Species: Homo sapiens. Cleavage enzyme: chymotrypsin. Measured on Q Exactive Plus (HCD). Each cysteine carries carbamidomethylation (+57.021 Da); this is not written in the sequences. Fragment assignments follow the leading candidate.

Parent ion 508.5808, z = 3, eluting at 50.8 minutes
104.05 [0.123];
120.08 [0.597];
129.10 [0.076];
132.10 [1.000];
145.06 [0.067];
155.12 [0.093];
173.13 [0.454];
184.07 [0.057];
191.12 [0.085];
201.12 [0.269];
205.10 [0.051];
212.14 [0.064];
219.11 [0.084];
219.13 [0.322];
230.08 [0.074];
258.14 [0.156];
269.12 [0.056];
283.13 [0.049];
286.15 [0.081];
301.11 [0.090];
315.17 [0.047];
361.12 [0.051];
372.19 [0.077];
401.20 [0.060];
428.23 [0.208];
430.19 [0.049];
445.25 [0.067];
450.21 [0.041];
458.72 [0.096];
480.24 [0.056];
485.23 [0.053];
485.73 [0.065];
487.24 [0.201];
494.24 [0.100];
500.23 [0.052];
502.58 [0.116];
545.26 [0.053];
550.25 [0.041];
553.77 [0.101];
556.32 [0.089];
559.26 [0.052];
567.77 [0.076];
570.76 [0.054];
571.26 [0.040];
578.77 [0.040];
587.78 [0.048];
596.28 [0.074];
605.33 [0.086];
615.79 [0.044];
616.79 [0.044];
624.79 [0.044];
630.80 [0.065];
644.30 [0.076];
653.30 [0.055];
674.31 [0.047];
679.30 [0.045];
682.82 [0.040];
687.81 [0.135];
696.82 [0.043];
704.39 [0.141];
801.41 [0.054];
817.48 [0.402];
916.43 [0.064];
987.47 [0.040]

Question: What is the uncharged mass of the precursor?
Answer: It is 1522.721 Da, since (m/z − 1.00728) × 3 gives that value.

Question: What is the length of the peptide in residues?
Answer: Residue count: 15.

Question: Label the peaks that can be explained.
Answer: 132.10 y1; 120.08 imm. F; 219.13 y2; 201.12 y2-H2O; 428.23 b4; 258.14 y3-H2O; 687.81 b14-H2O 2+; 104.05 imm. M; 502.58 precursor-H2O 3+; 494.24 b9 2+; 458.72 b8 2+; 301.11 int. NDA; 556.32 b5; 191.12 int. AF-CO; 219.11 int. AF; 286.15 b2; 372.19 y5-H2O; 567.77 b10 2+; 644.30 b13-H2O 2+; 230.08 int. ND; 596.28 b11 2+; 145.06 int. GS; 485.73 b9-NH3 2+; 916.43 b8; 401.20 b7 2+; 269.12 b2-NH3; 653.30 b13 2+; 801.41 b7; 485.23 b9-H2O 2+; 559.26 b10-NH3 2+; 361.12 int. MND; 205.10 int. FG; 315.17 y4-H2O; 624.79 b12 2+; 615.79 b12-H2O 2+; 696.82 b14 2+; 450.21 b8-NH3 2+; 987.47 b9

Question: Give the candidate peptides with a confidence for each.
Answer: ERAAKMNDAFGGGSL (99%)

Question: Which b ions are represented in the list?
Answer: b2, b4, b5, b7, b8, b9, b10, b11, b12, b13 and b14.

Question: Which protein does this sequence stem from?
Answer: ATP synthase F(1) complex subunit alpha, mitochondrial (ATP5F1A, P25705), residues 350 to 364.

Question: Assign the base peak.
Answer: The ion y1 gives the peak at m/z 132.10; it corresponds to the last residue (L), charge 1+.

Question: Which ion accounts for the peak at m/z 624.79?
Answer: It is b12 2+ at m/z 624.79: the first 12 residues (ERAAKMNDAFGG), charge 2+.